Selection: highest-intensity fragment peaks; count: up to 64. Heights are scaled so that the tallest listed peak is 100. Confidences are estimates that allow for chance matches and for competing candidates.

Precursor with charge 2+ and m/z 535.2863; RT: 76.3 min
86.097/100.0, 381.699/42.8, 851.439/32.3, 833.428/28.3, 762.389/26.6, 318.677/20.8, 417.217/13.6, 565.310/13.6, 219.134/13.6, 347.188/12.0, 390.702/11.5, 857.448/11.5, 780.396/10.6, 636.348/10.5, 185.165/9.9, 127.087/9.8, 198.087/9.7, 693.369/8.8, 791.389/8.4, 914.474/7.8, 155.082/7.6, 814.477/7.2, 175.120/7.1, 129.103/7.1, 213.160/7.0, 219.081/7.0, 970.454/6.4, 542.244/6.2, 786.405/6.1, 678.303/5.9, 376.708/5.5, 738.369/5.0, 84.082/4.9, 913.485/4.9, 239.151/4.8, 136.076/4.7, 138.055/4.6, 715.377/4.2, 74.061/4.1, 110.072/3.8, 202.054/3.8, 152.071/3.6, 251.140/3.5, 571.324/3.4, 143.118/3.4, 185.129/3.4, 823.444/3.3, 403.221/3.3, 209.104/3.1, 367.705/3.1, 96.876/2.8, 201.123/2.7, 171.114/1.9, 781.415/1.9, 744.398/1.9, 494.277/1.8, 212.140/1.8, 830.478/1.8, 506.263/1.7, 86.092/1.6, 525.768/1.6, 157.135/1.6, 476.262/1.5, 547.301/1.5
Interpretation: HALATAAGSAIS - 0.99
Calculated monoisotopic mass: 1068.5564 Da
Precursor mass error: +1.6 ppm
Residues whose order the peaks leave open: H1-A2, L3-T5, I11-S12
Interpreted peaks: 74.061 is imm. T | 86.097 is imm. L/I | 110.072 is imm. H | 157.135 is internal-AL-CO | 185.129 is internal-AL | 201.123 is y2-H2O | 209.104 is b2 | 219.134 is y2 | 318.677 is b7++ | 347.188 is b8++ | 381.699 is b9-H2O++ | 390.702 is b9++ | 417.217 is b10-H2O++ | 476.262 is b5-H2O | 494.277 is b5 | 547.301 is b6-H2O | 565.310 is b6 | 636.348 is b7 | 693.369 is b8 | 762.389 is b9-H2O | 780.396 is b9 | 823.444 is a10 | 833.428 is b10-H2O | 851.439 is b10

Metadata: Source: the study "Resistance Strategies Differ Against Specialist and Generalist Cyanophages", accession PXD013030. Experimental condition: organism: Synechococcus; treatment: cyanophage infection. Enzyme used for proteolysis: trypsin. The instrument was Q Exactive, and the fragmentation method was HCD.